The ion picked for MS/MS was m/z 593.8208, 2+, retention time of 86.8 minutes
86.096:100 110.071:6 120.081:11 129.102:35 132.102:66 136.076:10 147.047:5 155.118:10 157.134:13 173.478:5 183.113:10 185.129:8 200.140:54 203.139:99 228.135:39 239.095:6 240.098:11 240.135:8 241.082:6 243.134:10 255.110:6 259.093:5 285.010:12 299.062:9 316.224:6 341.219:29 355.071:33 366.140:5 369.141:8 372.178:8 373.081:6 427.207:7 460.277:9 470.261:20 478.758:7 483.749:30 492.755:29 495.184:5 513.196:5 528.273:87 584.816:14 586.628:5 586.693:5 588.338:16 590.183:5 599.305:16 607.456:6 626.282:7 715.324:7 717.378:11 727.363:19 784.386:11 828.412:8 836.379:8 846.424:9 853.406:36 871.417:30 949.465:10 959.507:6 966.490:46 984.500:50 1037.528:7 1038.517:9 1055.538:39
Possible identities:
1) NLLEEQGSIAL	near certain
Modifications: none; Theoretical neutral mass: 1185.6241 Da; Explained intensity: 65%; Bonds covered: 9 of 10; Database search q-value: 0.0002; Protein: Spectrin alpha chain, non-erythrocytic 1 (SPTAN1, Q13813); Organism: Homo sapiens; Measured neutral mass: 1185.627 Da
Peak assignments: 86.096: imm L/I; 132.102: y(1); 185.129: y(2)-H2O; 200.140: a(2); 203.139: y(2); 228.135: b(2); 241.082: int(EE-H2O); 243.134: int(LE); 259.093: int(EE); 316.224: y(3); 341.219: b(3); 372.178: int(LEE); 460.277: y(5); 470.261: b(4); 584.816: prec-H2O++; 588.338: y(6); 599.305: b(5); 717.378: y(7); 727.363: b(6); 784.386: b(7); 828.412: y(8)-H2O; 846.424: y(8); 853.406: b(8)-H2O; 871.417: b(8); 959.507: y(9); 966.490: b(9)-H2O; 984.500: b(9); 1037.528: b(10)-H2O; 1038.517: b(10)-NH3; 1055.538: b(10)

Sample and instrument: The sample was obtained from Homo sapiens. Experimental condition: run type: fraction series; strain: SK-N-MC expressing HLA-A*02:01; material: cells; health: Ewing sarcoma; treatment: interferon gamma; dose: 100 IU/mL; time: 24 h; extract: HLA class I peptides (bb7.2 immunoprecipitation); fraction: 5. No protease was used to prepare these peptides. MS2 spectra: HCD, acquired on Orbitrap Fusion.